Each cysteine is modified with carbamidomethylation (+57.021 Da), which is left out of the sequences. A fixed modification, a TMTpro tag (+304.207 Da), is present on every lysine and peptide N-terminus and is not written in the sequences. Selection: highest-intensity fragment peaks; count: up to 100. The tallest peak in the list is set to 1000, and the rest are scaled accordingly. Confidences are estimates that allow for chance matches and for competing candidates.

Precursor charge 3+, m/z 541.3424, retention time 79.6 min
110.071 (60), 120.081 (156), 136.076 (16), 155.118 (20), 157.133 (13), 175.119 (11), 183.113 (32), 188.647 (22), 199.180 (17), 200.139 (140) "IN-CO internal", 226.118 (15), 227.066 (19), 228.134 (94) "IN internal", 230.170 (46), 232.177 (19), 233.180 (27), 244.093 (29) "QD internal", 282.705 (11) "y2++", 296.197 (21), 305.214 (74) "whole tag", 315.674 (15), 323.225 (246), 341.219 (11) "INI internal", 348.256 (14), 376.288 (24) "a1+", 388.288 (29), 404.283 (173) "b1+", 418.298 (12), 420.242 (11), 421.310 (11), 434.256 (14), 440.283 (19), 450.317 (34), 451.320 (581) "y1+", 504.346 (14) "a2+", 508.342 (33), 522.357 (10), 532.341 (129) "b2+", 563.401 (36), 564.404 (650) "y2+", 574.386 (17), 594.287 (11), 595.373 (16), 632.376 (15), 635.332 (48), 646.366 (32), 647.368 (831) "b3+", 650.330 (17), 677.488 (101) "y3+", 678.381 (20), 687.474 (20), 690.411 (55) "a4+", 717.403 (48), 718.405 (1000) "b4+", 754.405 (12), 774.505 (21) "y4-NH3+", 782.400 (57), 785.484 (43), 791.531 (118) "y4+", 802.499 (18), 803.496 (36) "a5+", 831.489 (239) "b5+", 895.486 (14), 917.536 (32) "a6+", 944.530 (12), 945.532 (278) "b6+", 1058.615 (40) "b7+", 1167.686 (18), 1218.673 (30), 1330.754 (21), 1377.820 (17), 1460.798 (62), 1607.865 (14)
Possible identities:
* VQDAINILK	confident
Mods: only the fixed ones; Calculated monoisotopic mass: 1621.0060 Da; Matched intensity: 75%; Protein's organism: Rattus norvegicus; Measured neutral mass: 1621.005 Da; Residues the ladder does not order: none

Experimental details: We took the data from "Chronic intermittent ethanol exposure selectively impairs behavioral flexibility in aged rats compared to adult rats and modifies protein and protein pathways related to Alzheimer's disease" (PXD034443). The sample was sourced from Rattus norvegicus. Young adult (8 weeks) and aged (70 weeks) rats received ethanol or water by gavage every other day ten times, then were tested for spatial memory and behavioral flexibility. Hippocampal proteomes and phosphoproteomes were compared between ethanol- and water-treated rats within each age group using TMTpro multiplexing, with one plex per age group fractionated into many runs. Sample conditions: material: hippocampus; time: aged (70 weeks old at start); tmt mix: ethanol gavage and water gavage rats; fraction: 12. The proteins underwent trypsin digestion. Run on Q Exactive HF.